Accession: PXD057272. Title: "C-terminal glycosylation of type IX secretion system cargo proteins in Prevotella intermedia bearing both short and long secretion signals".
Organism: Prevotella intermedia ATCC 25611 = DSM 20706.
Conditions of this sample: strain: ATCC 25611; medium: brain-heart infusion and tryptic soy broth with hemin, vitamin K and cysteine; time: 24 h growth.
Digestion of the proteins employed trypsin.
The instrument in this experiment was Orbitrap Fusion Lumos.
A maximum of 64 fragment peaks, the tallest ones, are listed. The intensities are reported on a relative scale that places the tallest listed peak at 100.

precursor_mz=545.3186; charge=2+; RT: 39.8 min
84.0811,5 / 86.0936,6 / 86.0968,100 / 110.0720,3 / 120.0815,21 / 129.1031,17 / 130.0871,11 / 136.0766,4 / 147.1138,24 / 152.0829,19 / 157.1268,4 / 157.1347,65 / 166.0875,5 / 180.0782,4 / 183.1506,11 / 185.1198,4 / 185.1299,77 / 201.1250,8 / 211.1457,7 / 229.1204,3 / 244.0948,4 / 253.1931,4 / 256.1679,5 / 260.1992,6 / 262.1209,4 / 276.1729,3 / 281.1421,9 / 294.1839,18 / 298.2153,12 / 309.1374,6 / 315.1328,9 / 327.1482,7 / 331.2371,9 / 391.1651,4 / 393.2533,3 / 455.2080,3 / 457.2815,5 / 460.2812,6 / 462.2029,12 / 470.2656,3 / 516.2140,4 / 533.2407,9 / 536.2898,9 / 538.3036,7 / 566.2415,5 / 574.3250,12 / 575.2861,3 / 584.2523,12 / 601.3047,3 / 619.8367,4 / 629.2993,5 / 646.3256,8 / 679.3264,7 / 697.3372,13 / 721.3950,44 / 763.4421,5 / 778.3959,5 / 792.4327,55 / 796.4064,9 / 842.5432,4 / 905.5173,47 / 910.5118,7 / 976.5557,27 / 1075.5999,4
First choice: IALAFNEAIK
Confidence: secure
Molecular formula: C51H84N12O14 | Mass error: -0.3 ppm | Share of listed intensity explained: 68% | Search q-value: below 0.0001 | Source protein: Urocanate hydratase (hutU, A0A2A6EE48) | Location: 513-522 | Taxon: Prevotella intermedia | Measured neutral mass: 1088.623 Da | Order not shown by the fragments: none
Marked peaks: 84.0811 (immonium K-17) | 86.0968 (immonium L/I) | 120.0815 (immonium F) | 129.1031 (y1-18) | 130.0871 (y1-17) | 147.1138 (y1) | 157.1347 (a2) | 185.1299 (b2) | 244.0948 (NE internal) | 256.1679 (ALA internal) | 260.1992 (y2) | 262.1209 (FN internal) | 298.2153 (b3) | 315.1328 (NEA internal) | 331.2371 (y3) | 391.1651 (FNE internal) | 460.2812 (y4) | 462.2029 (AFNE internal) | 574.3250 (y5) | 721.3950 (y6) | 792.4327 (y7) | 905.5173 (y8) | 976.5557 (y9)